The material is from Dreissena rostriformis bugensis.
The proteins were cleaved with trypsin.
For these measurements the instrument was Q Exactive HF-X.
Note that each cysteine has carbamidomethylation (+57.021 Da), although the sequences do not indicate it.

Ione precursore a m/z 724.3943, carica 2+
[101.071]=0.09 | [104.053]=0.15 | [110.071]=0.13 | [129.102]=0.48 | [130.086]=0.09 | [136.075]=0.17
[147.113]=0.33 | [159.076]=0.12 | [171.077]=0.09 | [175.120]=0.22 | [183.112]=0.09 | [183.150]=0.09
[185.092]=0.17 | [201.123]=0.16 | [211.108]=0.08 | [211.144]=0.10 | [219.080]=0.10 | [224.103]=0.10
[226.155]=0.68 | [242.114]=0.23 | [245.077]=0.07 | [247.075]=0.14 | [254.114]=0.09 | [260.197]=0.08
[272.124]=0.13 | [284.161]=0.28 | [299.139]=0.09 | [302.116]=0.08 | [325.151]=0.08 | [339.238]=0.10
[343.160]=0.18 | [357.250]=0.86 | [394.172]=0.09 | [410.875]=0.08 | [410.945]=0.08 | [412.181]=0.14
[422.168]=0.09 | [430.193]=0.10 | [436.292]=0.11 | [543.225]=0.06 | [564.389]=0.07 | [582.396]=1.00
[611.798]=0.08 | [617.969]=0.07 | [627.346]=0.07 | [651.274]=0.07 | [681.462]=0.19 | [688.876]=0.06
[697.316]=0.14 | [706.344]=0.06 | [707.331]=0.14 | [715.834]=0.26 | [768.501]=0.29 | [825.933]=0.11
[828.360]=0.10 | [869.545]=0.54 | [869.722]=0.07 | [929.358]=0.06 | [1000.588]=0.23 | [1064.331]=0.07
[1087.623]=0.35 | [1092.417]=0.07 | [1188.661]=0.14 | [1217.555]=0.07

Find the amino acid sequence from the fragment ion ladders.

Neutral precursor mass: 1446.774 Da, from m/z 724.3943 at charge 2+.

The y-ion series, read from the C-terminus, with a start of 19.018 (water plus a proton):
y1 147.113: +128.095 = K
y2 260.197: +113.084 = L/I
y3 357.250: +97.053 = P
y5 582.396: +225.146 = possibly K + P (order not shown)
y6 681.462: +99.066 = V
y7 768.501: +87.039 = S
y8 869.545: +101.044 = T
y9 1000.588: +131.043 = M
y10 1087.623: +87.035 = S
y11 1188.661: +101.038 = T
Whole peptide (MH+) minus the last y ion: 259.12 = possibly K + M (order not shown)

These singly charged ions give only part of the sequence: {259.12}TSMTSV{225.146}PLK. Mass does not tell L from I, so L stands for either.

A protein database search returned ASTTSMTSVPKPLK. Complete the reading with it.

AST weighs 259.117, for the gap of 259.12.
PK weighs 225.148, for the gap of 225.146.
Calculated mass 1446.775 Da; observed 1446.774 Da.

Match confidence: near certain, 99%
Assignments:
* 147.11 = y1
* 260.20 = y2
* 357.25 = y3
* 582.40 = y5
* 681.46 = y6
* 768.50 = y7
* 869.55 = y8
* 1000.59 = y9
* 1087.62 = y10
* 1188.66 = y11
* 688.88 = y13++
* 159.08 = b2
* 129.10 = y1-H2O
* 130.09 = y1-NH3
* 339.24 = y3-H2O
* 242.11 = b3-H2O
* 343.16 = b4-H2O
* 430.19 = b5-H2O
* 183.15 = int. PL-CO
* 211.14 = int. PL
* 219.08 = int. SM
* 226.16 = int. PK
* 284.16 = int. SVP
* 436.29 = int. PKPL
* 104.05 = immonium M